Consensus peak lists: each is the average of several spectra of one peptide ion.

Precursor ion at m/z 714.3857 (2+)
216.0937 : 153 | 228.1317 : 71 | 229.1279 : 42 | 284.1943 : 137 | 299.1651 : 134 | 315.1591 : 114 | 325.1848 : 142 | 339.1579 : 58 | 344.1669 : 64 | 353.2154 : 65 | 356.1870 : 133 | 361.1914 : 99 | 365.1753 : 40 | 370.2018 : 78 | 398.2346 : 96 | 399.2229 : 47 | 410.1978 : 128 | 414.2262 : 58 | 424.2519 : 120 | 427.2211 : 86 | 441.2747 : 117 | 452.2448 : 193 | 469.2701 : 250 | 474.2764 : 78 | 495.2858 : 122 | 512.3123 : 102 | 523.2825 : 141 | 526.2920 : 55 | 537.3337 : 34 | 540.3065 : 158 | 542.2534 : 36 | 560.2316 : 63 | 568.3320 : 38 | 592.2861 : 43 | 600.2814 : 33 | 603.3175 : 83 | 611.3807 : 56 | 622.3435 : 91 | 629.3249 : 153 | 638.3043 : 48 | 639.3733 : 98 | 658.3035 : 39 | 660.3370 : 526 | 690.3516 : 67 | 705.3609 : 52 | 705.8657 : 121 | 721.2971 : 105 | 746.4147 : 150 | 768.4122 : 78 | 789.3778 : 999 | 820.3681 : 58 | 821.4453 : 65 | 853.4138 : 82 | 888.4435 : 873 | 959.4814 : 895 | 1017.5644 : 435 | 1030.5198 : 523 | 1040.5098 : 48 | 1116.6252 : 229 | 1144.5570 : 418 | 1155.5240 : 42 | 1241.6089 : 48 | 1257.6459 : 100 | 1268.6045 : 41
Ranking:
#1 GILNAAVEGELWR 99%
PTMs: none
Cleavages seen: 10 of 12
Residues whose order the peaks leave open: G1-I2, W12-R13
Identified fragments:
216.0937 : 153 [n/a] | 228.1317 : 71 [LN internal] | 229.1279 : 42 [n/a] | 284.1943 : 137 [b3] | 299.1651 : 134 [LNA internal] | 315.1591 : 114 [n/a] | 325.1848 : 142 [n/a] | 339.1579 : 58 [n/a] | 344.1669 : 64 [y2-NH3] | 353.2154 : 65 [n/a] | 356.1870 : 133 [NAAV internal] | 361.1914 : 99 [y2] | 365.1753 : 40 [n/a] | 370.2018 : 78 [LNAA internal] | 398.2346 : 96 [b4] | 399.2229 : 47 [n/a] | 410.1978 : 128 [n/a] | 414.2262 : 58 [n/a] | 424.2519 : 120 [n/a] | 427.2211 : 86 [n/a] | 441.2747 : 117 [a5] | 452.2448 : 193 [b5-NH3] | 469.2701 : 250 [b5] | 474.2764 : 78 [y3] | 495.2858 : 122 [n/a] | 512.3123 : 102 [a6] | 523.2825 : 141 [b6-NH3] | 526.2920 : 55 [n/a] | 537.3337 : 34 [n/a] | 540.3065 : 158 [b6] | 542.2534 : 36 [n/a] | 560.2316 : 63 [n/a] | 568.3320 : 38 [n/a] | 592.2861 : 43 [n/a] | 600.2814 : 33 [n/a] | 603.3175 : 83 [y4] | 611.3807 : 56 [a7] | 622.3435 : 91 [b7-NH3] | 629.3249 : 153 [y11²⁺] | 638.3043 : 48 [n/a] | 639.3733 : 98 [b7] | 658.3035 : 39 [n/a] | 660.3370 : 526 [y5] | 690.3516 : 67 [n/a] | 705.3609 : 52 [n/a] | 705.8657 : 121 [prec-NH3²⁺] | 721.2971 : 105 [n/a] | 746.4147 : 150 [n/a] | 768.4122 : 78 [b8] | 789.3778 : 999 [y6] | 820.3681 : 58 [n/a] | 821.4453 : 65 [n/a] | 853.4138 : 82 [n/a] | 888.4435 : 873 [y7] | 959.4814 : 895 [y8] | 1017.5644 : 435 [n/a] | 1030.5198 : 523 [y9] | 1040.5098 : 48 [n/a] | 1116.6252 : 229 [n/a] | 1144.5570 : 418 [y10] | 1155.5240 : 42 [n/a] | 1241.6089 : 48 [n/a] | 1257.6459 : 100 [y11] | 1268.6045 : 41 [n/a]

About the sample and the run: Material from Zea mays was analysed. Frag. method: CID.